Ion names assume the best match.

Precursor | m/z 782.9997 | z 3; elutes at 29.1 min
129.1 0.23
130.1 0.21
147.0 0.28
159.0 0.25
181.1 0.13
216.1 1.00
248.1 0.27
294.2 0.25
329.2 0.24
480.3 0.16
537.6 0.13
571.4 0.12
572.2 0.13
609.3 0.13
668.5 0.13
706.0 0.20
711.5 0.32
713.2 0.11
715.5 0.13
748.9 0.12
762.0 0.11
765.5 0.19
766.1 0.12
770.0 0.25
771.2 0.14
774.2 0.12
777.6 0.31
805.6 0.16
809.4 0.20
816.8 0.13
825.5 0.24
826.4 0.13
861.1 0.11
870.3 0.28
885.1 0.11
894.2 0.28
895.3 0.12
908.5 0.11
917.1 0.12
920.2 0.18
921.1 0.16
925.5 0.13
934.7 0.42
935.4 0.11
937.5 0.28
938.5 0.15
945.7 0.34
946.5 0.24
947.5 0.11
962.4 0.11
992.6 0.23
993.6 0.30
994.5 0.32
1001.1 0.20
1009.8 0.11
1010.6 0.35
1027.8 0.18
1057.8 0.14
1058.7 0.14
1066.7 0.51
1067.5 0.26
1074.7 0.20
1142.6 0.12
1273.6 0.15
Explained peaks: [(129.1, "y1-18"), (147.0, "y1"), (159.0, "immonium W"), (216.1, "b2"), (294.2, "y2"), (329.2, "b3"), (480.3, "y3"), (609.3, "y4"), (706.0, "b12(2+)"), (711.5, "y17(3+)"), (770.0, "b13(2+)"), (805.6, "b14(2+)"), (809.4, "y6"), (825.5, "y13(2+)"), (870.3, "b15(2+)"), (894.2, "y14(2+)"), (925.5, "b16-18(2+)"), (934.7, "b16(2+)"), (937.5, "y7"), (938.5, "y7+i"), (945.7, "y15(2+)"), (1009.8, "y16(2+)"), (1066.7, "y17(2+)"), (1142.6, "b10"), (1273.6, "b11")]
Ranked matches:
- SQLECHSDQNMHQAEEWFK (firm, 99%)
PTMs: none | Calculated monoisotopic mass: 2345.9794 Da | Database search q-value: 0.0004 | Protein match: Neurofilament medium polypeptide (Nefm, P08553) | Residues: 273-291 | Species: Mus musculus

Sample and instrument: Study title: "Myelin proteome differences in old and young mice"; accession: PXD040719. Organism(s): Mus musculus. Cleaved with trypsin. The measurements used Orbitrap Fusion Lumos as the mass spectrometer and HCD for fragmentation. Low-resolution MS/MS; allow 0.5 m/z on fragment masses.